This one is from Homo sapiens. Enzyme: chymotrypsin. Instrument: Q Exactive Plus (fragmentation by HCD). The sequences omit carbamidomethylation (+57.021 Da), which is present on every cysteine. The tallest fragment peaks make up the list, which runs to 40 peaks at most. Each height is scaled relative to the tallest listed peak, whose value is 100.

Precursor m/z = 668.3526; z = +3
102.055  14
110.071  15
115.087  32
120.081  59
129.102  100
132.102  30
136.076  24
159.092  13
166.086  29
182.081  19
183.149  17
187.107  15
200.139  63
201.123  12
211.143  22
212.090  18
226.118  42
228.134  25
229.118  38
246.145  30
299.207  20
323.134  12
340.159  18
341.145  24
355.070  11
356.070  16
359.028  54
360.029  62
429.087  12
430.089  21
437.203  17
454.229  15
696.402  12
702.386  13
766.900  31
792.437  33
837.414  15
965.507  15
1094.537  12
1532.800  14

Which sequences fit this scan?
AKVFDEFKPLVEEPQNL - 99%

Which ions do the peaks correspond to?
  102.055 immonium E
  120.081 immonium F
  132.102 y1
  200.139 b2
  228.134 y2-H2O
  229.118 y2-NH3
  246.145 y2
  299.207 b3
  340.159 internal-PQN
  454.229 y4-NH3
  702.386 b12++
  766.900 b13++
  837.414 b7
  965.507 b8
  1532.800 b13

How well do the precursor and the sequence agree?
The error is -2.6 ppm, given a calculated m/z of 668.3543.